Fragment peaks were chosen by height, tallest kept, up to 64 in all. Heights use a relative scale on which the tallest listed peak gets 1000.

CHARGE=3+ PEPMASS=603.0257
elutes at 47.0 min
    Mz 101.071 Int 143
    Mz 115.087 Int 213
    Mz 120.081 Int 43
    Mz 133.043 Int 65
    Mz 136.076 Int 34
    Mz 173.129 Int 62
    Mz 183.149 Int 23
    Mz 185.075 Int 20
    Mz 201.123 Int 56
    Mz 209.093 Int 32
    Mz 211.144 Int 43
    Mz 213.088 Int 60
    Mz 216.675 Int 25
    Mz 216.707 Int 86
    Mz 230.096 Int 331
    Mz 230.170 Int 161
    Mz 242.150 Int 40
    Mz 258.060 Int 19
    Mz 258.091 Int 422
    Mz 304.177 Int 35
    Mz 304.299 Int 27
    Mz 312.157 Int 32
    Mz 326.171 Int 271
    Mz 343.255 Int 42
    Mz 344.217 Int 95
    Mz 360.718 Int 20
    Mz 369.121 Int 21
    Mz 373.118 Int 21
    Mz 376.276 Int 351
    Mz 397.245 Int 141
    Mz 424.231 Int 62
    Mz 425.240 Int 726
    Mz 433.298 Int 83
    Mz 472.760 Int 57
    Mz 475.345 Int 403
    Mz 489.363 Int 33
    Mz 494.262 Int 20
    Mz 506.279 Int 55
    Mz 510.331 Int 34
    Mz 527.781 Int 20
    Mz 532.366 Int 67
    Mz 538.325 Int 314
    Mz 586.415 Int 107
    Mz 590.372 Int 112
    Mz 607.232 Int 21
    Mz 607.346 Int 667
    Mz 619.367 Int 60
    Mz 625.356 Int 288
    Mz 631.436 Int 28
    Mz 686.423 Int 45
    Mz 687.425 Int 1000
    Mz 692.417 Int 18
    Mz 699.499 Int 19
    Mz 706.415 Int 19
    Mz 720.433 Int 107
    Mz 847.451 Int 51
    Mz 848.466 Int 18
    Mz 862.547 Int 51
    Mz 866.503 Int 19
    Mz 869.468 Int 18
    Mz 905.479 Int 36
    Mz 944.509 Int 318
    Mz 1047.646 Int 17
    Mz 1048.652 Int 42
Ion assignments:
376.28  y_1 +K[TMT6plex]
433.30  y_2 +G
532.37  y_3 +V
631.44  y_4 +V
343.26  b_1 +[TMT6plex]-I
905.48  b_7
230.17  tag ion
Proposed sequence: [TMT6plex]-ISSAESTISAVVGK[TMT6plex] 0.90
Modified residues: a TMT 6/10/11-plex tag on the N-terminus and a TMT 6/10/11-plex tag on K14
Theoretical neutral mass: 1806.0504 Da
Bond coverage: 6 of 13
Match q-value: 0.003
Observed mass: 1806.055 Da
Residues the ladder does not order: S2-T7, I8-A10

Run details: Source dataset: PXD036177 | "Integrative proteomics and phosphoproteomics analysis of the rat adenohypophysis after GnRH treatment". Sample species: Rattus norvegicus. Digestion enzyme: trypsin. Instrument used: Q Exactive HF. Fragmentation used: HCD.